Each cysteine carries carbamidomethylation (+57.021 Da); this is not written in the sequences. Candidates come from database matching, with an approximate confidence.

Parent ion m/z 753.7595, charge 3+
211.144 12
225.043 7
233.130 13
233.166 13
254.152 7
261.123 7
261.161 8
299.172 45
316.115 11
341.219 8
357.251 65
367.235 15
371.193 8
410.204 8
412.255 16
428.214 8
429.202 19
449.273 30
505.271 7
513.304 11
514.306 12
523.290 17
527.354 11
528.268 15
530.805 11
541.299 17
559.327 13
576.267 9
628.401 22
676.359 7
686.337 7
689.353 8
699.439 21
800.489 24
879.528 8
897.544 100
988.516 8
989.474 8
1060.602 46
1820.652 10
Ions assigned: 357.251 is y3 +PLK, 527.354 is y5 +GL, 628.401 is y6 +T, 699.439 is y7 +A, 800.489 is y8 +T, 897.544 is y9 +P, 449.273 is y9 2+, 1060.602 is y10 +Y, 530.805 is y10 2+, 299.172 is b3 +ANL, 412.255 is b4 +L, 559.327 is b5 +F, 341.219 is y7-H2O 2+, 879.528 is y9-H2O, 211.144 is int(LP), 233.130 is int(YP-CO), 233.166 is int(LF-CO), 261.123 is int(YP), 261.161 is int(LF), 316.115 is int(DAE), 371.193 is int(PTAT), 428.214 is int(PTATG), 541.299 is int(PTATGL)
Proposed peptide: ANLLFLDAELVYPTATGLPLK (near certain, 99%)
Monoisotopic mass: 2258.2562 Da | Precursor error: +0.2 ppm | Matched intensity: 75% | Bonds covered: 10 of 20 | Organism: Galleria mellonella | Residues the ladder does not order: A1-L3, L6-V11, G17-L18, P19-K21

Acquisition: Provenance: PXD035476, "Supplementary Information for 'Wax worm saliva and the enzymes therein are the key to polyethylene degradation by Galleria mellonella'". Taxon: Galleria mellonella. The study asks whether wax worm (Galleria mellonella larva) saliva and its enzymes oxidize and depolymerize polyethylene. Saliva proteins were profiled by shotgun proteomics, and fractions from size exclusion and ion exchange chromatography were analysed to narrow down candidate oxidases. The sample: material: saliva; time: larva; medium: beeswax. Proteolysis was carried out with trypsin. Acquired on Q Exactive HF.